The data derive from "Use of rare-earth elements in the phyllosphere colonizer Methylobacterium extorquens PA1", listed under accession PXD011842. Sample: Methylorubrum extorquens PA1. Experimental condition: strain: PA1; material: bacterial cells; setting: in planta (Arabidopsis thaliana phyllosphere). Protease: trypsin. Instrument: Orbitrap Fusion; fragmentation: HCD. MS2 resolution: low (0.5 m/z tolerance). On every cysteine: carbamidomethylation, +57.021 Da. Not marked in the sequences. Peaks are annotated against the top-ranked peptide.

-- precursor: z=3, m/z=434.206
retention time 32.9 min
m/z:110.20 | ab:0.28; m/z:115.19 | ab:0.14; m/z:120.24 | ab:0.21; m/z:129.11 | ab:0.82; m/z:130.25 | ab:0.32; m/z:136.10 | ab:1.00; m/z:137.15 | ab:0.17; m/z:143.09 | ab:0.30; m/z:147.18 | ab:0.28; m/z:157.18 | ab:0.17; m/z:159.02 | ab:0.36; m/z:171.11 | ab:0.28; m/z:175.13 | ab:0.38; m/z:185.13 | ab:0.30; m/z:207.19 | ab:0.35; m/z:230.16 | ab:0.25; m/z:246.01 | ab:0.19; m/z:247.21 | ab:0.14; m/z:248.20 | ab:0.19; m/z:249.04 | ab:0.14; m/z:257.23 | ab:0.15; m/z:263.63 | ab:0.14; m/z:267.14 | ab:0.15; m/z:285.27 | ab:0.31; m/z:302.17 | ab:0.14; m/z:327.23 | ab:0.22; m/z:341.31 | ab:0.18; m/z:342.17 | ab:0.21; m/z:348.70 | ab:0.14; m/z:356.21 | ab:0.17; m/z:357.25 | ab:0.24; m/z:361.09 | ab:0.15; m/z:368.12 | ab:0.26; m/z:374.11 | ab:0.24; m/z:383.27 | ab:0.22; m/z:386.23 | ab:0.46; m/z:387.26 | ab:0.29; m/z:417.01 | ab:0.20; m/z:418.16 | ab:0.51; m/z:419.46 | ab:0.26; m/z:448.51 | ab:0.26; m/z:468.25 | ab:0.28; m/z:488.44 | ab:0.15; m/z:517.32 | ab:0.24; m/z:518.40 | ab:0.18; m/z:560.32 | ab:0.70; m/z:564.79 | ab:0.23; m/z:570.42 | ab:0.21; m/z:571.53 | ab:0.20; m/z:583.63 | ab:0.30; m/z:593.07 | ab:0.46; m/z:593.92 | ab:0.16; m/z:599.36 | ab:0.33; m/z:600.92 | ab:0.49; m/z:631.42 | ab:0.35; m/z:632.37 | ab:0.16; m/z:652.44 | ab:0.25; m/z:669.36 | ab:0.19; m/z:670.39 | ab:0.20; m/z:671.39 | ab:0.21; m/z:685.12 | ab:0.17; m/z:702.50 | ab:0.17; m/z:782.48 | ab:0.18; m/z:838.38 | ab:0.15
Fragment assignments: 175.13 y1 +R | 374.11 y3 +QA | 560.32 y4 +W | 631.42 y5 +A | 702.50 y6 +A | 468.25 b4 | 599.36 b5 +M | 670.39 b6 +A | 157.18 y1-18 | 356.21 y3-18 | 357.25 y3-17 | 248.20 b2-18 | 159.02 imm(W) | 632.37 y5 13C
Match: HQAMMAAWQAR [99%]
PTMs: none | Chemical formula: C55H85N19O14S2 | Calculated monoisotopic mass: 1299.5965 Da | Precursor neutral mass: 1299.596 Da